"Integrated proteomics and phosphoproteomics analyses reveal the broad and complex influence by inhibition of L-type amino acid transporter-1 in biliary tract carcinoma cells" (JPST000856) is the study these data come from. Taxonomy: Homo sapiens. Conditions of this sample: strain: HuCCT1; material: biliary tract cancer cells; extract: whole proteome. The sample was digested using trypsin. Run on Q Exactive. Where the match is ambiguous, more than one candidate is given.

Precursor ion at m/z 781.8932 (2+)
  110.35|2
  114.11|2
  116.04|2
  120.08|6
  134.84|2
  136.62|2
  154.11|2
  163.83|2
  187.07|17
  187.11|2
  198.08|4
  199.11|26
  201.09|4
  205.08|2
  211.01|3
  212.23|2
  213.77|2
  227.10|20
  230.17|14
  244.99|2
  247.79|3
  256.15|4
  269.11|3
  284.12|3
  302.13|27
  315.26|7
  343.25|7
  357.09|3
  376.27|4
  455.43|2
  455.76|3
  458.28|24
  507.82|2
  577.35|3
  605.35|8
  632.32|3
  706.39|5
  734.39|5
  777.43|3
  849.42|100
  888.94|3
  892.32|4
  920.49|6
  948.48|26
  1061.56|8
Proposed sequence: (+229.16)-IDFEDVIAEPEG
Assignment confidence: 0.99
Chemical formula: C67[13C]4H108N13[15N]O25 | Matched intensity: 82% | Bond coverage: 9 of 11 | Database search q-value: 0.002 | Peptide ends: one end was not made by the enzyme | Order taken from the database: A8-E9, E11-G12
Annotation:
  110.35|2 (?)
  114.11|2 (?)
  116.04|2 (?)
  120.08|6 (imm(F))
  134.84|2 (?)
  136.62|2 (?)
  154.11|2 (?)
  163.83|2 (?)
  187.07|17 (y2-H2O)
  187.11|2 (?)
  198.08|4 (?)
  199.11|26 (int. EP-CO)
  201.09|4 (int. AE)
  205.08|2 (y2)
  211.01|3 (?)
  212.23|2 (?)
  213.77|2 (?)
  227.10|20 (int. EP)
  230.17|14 (tag ion)
  244.99|2 (?)
  247.79|3 (?)
  256.15|4 (?)
  269.11|3 (?)
  284.12|3 (y3-H2O)
  302.13|27 (y3)
  315.26|7 (a1)
  343.25|7 (b1)
  357.09|3 (?)
  376.27|4 (?)
  455.43|2 (?)
  455.76|3 (?)
  458.28|24 (b2)
  507.82|2 (?)
  577.35|3 (a3)
  605.35|8 (b3)
  632.32|3 (?)
  706.39|5 (a4)
  734.39|5 (b4)
  777.43|3 (?)
  849.42|100 (b5)
  888.94|3 (?)
  892.32|4 (?)
  920.49|6 (a6)
  948.48|26 (b6)
  1061.56|8 (b7)